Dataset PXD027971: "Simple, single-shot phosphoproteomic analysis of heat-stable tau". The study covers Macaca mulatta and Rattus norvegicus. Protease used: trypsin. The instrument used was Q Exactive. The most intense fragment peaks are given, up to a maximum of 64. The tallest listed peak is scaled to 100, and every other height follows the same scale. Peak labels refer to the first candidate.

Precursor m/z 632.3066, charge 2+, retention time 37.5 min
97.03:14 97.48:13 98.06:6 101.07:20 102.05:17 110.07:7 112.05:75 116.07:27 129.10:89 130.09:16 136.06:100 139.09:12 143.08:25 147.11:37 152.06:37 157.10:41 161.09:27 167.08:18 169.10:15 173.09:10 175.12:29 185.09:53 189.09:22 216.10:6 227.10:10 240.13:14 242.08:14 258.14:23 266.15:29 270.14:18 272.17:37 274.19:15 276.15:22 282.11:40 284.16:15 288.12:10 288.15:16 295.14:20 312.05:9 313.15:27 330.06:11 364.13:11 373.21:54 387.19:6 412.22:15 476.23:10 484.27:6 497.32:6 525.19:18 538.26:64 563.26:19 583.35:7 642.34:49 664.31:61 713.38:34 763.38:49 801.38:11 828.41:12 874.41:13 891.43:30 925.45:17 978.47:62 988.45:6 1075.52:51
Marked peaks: 147.11 (y1 +K), 276.15 (y2 +E), 476.23 (y4 +AE), 563.26 (y5 +S), 664.31 (y6 +T), 763.38 (y7 +V), 891.43 (y8 +Q), 978.47 (y9 +S), 1075.52 (y10 +P), 538.26 (y10^2+), 189.09 (b2 +ST), 988.45 (b10), 129.10 (y1-H2O), 130.09 (y1-NH3), 387.19 (y3-H2O), 874.41 (y8-NH3), 161.09 (a2), 258.14 (a3), 270.14 (internal VTS-H2O), 288.12 (internal SAE), 288.15 (internal VTS), 295.14 (internal PSQ-H2O), 313.15 (internal PSQ), 412.22 (internal PSQV), 101.07 (Q immonium), 102.05 (E immonium)
Possible identities:
1) STPSQVTSAEEK [99%]
Molecular formula: C51H86N14O23; Calculated monoisotopic mass: 1262.5990 Da; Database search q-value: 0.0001; Precursor neutral mass: 1262.599 Da; Order not shown by the fragments: S1-T2, A9-E10